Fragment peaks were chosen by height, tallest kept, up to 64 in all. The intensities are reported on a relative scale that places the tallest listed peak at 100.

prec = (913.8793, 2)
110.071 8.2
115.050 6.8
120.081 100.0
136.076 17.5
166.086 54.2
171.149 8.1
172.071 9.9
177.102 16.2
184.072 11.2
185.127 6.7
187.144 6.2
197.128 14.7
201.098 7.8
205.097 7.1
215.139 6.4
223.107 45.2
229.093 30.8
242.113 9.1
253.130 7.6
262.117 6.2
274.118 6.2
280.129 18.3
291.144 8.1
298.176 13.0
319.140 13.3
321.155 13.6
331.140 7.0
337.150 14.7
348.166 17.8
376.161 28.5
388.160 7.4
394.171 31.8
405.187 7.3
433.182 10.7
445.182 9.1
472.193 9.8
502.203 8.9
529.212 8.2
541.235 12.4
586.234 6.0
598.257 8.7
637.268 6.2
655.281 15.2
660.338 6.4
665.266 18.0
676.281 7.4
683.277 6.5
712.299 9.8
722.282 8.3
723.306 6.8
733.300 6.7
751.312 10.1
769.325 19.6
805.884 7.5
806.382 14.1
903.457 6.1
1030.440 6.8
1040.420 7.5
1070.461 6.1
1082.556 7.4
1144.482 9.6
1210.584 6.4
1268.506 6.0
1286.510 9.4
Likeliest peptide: GSGFGGGYGGGGFGGGGFGGGGF [99%]
Elemental formula: C82H103N23O26 | Theoretical neutral mass: 1825.7445 Da | Precursor mass error: -0.2 ppm | Cleavages seen: 12 of 22 | Observed mass: 1825.744 Da | Order taken from the database: G1-Y8, G11-F13
Fragment annotation: int GG 115.050, F immonium 120.081, Y immonium 136.076, y(1) 166.086, int GGG 172.071, b(3)-H2O 184.072, y(2)-H2O 205.097, y(2) 223.107, int GGGG 229.093, y(3)-H2O 262.117, y(3) 280.129, y(4)-H2O 319.140, b(4)-H2O 331.140, y(4) 337.150, b(5)-H2O 388.160, y(5) 394.171, b(6)-H2O 445.182, b(7)-H2O 502.203, y(6) 541.235, y(7) 598.257, y(8) 655.281, b(8)-H2O 665.266, b(8) 683.277, y(9) 712.299, b(9)-H2O 722.282, y(10) 769.325, y(13) 1030.440, b(13)-H2O 1040.420, y(15) 1144.482, b(17)-H2O 1268.506, b(17) 1286.510

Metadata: The sample originates from Homo sapiens. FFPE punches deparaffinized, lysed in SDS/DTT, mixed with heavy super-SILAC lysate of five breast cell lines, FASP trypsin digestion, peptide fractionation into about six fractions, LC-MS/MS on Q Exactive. Sample conditions: material: breast tumour tissue (FFPE) spiked with super-SILAC mix. Fragmented by HCD.